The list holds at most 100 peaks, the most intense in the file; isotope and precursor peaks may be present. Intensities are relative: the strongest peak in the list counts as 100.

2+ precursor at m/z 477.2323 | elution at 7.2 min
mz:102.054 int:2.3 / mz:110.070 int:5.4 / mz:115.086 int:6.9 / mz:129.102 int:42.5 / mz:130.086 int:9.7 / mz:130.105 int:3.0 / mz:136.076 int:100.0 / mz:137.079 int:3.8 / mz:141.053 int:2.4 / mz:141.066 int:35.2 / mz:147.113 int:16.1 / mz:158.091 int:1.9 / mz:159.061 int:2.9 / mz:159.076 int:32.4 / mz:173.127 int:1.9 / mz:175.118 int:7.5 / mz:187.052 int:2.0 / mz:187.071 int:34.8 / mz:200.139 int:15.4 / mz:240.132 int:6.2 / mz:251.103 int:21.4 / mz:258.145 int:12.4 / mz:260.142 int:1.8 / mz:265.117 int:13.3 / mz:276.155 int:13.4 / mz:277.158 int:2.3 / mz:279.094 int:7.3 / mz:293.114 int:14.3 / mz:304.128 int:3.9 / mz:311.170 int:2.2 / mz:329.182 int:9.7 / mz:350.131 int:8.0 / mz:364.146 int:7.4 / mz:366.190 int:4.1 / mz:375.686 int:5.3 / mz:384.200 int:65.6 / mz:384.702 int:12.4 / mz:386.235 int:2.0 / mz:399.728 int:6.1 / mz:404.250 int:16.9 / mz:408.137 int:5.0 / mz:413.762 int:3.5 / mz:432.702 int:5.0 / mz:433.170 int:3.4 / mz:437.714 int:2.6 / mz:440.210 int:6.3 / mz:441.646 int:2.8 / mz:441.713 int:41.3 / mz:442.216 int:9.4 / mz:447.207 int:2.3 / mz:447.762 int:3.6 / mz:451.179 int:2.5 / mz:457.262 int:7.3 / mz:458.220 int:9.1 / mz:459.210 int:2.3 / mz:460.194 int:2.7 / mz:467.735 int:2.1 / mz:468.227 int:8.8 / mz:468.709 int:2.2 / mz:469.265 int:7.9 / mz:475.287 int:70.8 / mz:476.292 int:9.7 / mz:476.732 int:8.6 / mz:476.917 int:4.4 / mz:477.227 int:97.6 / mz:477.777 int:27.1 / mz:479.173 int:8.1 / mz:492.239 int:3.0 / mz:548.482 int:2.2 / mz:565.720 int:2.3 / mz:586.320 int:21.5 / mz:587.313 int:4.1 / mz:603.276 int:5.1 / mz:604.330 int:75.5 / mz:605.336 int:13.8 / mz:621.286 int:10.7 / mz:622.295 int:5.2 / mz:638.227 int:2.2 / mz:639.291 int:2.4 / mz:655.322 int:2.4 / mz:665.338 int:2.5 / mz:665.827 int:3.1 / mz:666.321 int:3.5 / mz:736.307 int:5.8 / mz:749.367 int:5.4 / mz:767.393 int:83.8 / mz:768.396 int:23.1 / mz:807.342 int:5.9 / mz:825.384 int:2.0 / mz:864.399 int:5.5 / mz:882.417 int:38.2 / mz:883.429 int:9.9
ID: ADYEAKEK, 99%
Modified residues: none
Elemental formula: C41H64N10O16
Mass error: -0.1 ppm
Bonds covered: 7 of 7
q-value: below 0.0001
From protein: Uncharacterized protein (Amuc_0126, B2ULS6)
Measured neutral mass: 952.450 Da
Order not fixed by the main ion series: none
Annotated peaks: 136.076 -> imm(Y), 767.393 -> y6, 604.330 -> y5, 475.287 -> y4, 384.200 -> y6++, 129.102 -> y1-H2O, 441.713 -> y7++, 882.417 -> y7, 187.071 -> b2, 159.076 -> a2, 768.396 -> y6 isotope, 586.320 -> y5-H2O, 404.250 -> y3, 147.113 -> y1, 200.139 -> internal AK, 293.114 -> internal YE, 605.336 -> y5 isotope, 276.155 -> y2, 265.117 -> internal YE-CO, 258.145 -> y2-H2O, 384.702 -> y6++ isotope, 883.429 -> y7 isotope, 130.086 -> y1-NH3, 329.182 -> internal EAK, 476.292 -> y4 isotope, 442.216 -> y7++ isotope, 468.227 -> p-H2O++, 479.173 -> b4, 350.131 -> b3, 375.686 -> y6-NH3++, 408.137 -> internal DYE, 137.079 -> imm(Y) isotope, 130.105 -> y1-H2O isotope, 451.179 -> a4, 277.158 -> y2 isotope, 102.054 -> imm(E), 311.170 -> internal EAK-H2O

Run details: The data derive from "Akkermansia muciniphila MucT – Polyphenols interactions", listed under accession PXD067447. Species sampled: Akkermansia muciniphila ATCC BAA-835. Recorded for this sample: strain: MucT (ATCC BAA-835); material: cells; medium: basal medium; treatment: vehicle control; time: 12 h. The peptides result from digestion with trypsin. Measured on Orbitrap Exploris 480 (HCD).